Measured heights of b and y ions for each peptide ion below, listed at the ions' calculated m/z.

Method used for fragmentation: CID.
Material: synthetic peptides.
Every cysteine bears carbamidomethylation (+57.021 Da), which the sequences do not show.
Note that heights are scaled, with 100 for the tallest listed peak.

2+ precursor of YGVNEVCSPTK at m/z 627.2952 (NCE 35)
221.092[19] = b2; 248.160[2] = y2; 296.642[1] = y5++; 320.160[14] = b3; 345.213[14] = y3; 346.176[2] = y6++
432.245[35] = y4; 434.203[10] = b4; 467.719[4] = y8++; 517.253[20] = y9++; 563.246[56] = b5; 592.276[80] = y5
662.314[14] = b6; 691.344[94] = y6; 820.387[40] = y7; 822.345[13] = b7; 909.377[5] = b8; 934.430[100] = y8
1006.430[1] = b9; 1033.498[10] = y9; 1090.520[13] = y10; 1107.478[6] = b10

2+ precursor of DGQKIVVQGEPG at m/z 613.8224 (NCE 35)
173.056[6] = b2; 173.092[6] = y2; 301.114[2] = b3; 302.135[2] = y3; 321.184[1] = b6++; 359.156[4] = y4
429.209[2] = b4; 434.748[1] = b8++; 463.259[1] = b9++; 487.215[14] = y5; 527.780[11] = b10++; 527.798[11] = y10++
542.293[5] = b5; 556.309[3] = y11++; 576.306[8] = b11++; 586.283[15] = y6; 641.362[16] = b6; 685.352[4] = y7
740.430[22] = b7; 798.436[4] = y8; 868.489[16] = b8; 925.510[2] = b9; 926.531[3] = y9; 1054.553[100] = b10
1054.589[100] = y10; 1151.605[1] = b11

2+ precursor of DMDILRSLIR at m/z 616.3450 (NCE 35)
175.119[2] = y1; 247.075[2] = b2; 288.203[1] = y2; 322.714[1] = y5++; 362.102[7] = b3; 372.689[1] = b6++
379.256[1] = y6++; 401.287[1] = y3; 416.205[1] = b7++; 435.798[55] = y7++; 472.747[1] = b8++; 475.186[2] = b4
488.319[6] = y4; 493.311[5] = y8++; 558.832[100] = y9++; 588.270[3] = b5; 644.420[1] = y5; 744.371[2] = b6
757.504[1] = y6; 831.403[1] = b7; 870.588[1] = y7; 944.487[5] = b8; 985.615[1] = y8; 1057.571[14] = b9

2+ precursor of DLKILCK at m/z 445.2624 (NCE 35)
147.113[2] = y1; 229.118[3] = b2; 235.652[1] = b4++; 292.194[1] = b5++; 307.143[7] = y2; 331.207[19] = y5++
357.213[2] = b3; 372.210[1] = b6++; 387.749[100] = y6++; 420.228[16] = y3; 470.297[7] = b4; 533.312[37] = y4
583.381[4] = b5; 661.407[24] = y5; 743.412[5] = b6; 774.491[1] = y6

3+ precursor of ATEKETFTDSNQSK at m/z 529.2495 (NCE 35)
173.092[10] = b2; 234.145[9] = y2; 280.140[1] = b5++; 282.143[2] = y5++; 302.135[2] = b3; 330.664[6] = b6++
339.656[13] = y6++; 362.203[5] = y3; 390.180[98] = y7++; 404.198[20] = b7++; 430.230[3] = b4; 454.722[78] = b8++
463.714[15] = y8++; 476.246[19] = y4; 512.235[59] = b9++; 514.238[4] = y9++; 555.751[13] = b10++; 559.272[6] = b5
563.278[60] = y5; 578.759[1] = y10++; 612.773[4] = b11++; 642.807[13] = y11++; 660.320[34] = b6; 676.802[19] = b12++
678.305[100] = y6; 707.328[67] = y12++; 720.318[16] = b13++; 757.852[7] = y13++; 779.353[61] = y7; 807.388[59] = b7
908.436[11] = b8; 926.421[1] = y8; 1023.463[2] = b9; 1027.469[1] = y9; 1110.495[1] = b10; 1156.512[1] = y10
1224.538[1] = b11

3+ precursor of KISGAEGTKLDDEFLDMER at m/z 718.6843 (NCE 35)
218.105[1] = y3++; 229.142[1] = b5++; 242.186[2] = b2; 304.162[1] = y2; 322.174[1] = b7++; 329.218[2] = b3
332.160[1] = y5++; 386.240[1] = b4; 405.694[1] = y6++; 435.202[13] = y3; 457.277[3] = b5; 470.216[1] = y7++
493.287[3] = b10++; 550.229[19] = y4; 550.801[19] = b11++; 585.243[2] = y9++; 586.320[6] = b6; 608.314[15] = b12++
643.341[4] = b7; 663.313[14] = y5; 672.836[8] = b13++; 705.832[9] = y11++; 744.389[8] = b8; 746.370[5] = b14++
756.356[3] = y12++; 784.867[7] = y13++; 802.912[4] = b15++; 810.381[15] = y6; 849.388[5] = y14++; 860.425[17] = b16++
872.484[6] = b9; 884.907[3] = y15++; 913.417[14] = y16++; 925.946[3] = b17++; 939.424[19] = y7; 956.933[100] = y17++
985.568[2] = b10; 990.467[6] = b18++; 1013.475[56] = y18++; 1054.451[12] = y8; 1100.595[1] = b11; 1169.478[10] = y9
1215.622[1] = b12; 1282.562[6] = y10; 1344.664[1] = b13; 1410.657[1] = y11; 1511.705[1] = y12; 1568.726[1] = y13
1825.827[1] = y16

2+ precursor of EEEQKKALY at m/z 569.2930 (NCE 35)
182.081[19] = y1; 259.092[10] = b2; 295.165[29] = y2; 311.700[1] = y5++; 375.729[15] = y6++; 386.695[2] = b6++
388.135[6] = b3; 422.214[11] = b7++; 440.250[44] = y7++; 478.756[100] = b8++; 494.297[33] = y4; 504.772[57] = y8++
516.194[6] = b4; 622.392[29] = y5; 644.289[4] = b5; 750.451[20] = y6; 772.384[15] = b6; 843.421[19] = b7
879.493[24] = y7; 956.505[14] = b8; 1008.536[2] = y8